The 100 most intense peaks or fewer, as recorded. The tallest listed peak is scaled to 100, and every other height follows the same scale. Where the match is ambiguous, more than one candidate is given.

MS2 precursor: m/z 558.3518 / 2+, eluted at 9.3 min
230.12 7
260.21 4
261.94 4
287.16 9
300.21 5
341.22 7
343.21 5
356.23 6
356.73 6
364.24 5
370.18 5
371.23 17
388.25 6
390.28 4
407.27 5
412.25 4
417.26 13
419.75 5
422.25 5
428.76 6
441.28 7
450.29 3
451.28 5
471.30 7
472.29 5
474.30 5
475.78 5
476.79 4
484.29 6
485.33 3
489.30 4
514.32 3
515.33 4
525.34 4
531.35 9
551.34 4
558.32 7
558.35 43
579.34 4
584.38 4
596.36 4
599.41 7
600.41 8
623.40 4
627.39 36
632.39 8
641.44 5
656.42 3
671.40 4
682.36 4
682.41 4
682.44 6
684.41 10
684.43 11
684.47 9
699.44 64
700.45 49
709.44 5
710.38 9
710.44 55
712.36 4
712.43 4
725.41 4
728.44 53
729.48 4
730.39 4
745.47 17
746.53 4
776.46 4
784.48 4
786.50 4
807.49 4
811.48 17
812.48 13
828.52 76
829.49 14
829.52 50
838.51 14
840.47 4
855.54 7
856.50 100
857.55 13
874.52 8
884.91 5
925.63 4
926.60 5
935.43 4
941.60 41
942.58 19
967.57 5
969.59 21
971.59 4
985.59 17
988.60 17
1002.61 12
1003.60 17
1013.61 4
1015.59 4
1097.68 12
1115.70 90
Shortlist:
* LFRPLTQLK 99%
Molecular formula: C53H90N14O12
Precursor mass error: +2.5 ppm
Matched intensity: 54%
Backbone bonds with an ion: 8 of 8
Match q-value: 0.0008
Residues the ladder does not order: none
Identified fragments:
y3 388.25
y4 489.30
y6 699.44
y7 855.54
y8 1002.61
b3 417.26
b4 514.32
b5 627.39
b6 728.44
b7 856.50
b7^2+ 428.76
b8 969.59
y3-17 371.23
y4-18 471.30
y5-18 584.38
y6-17 682.41
y6-18^2+ 341.22
y8-17 985.59
b6-18 710.44
b7-18 838.51
b7-18^2+ 419.75
b8-17^2+ 476.79
a5 599.41
a6 700.45
a8 941.60
prec^2+ 558.35
prec 1115.70

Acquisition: The protein sample was treated with trypsin for digestion.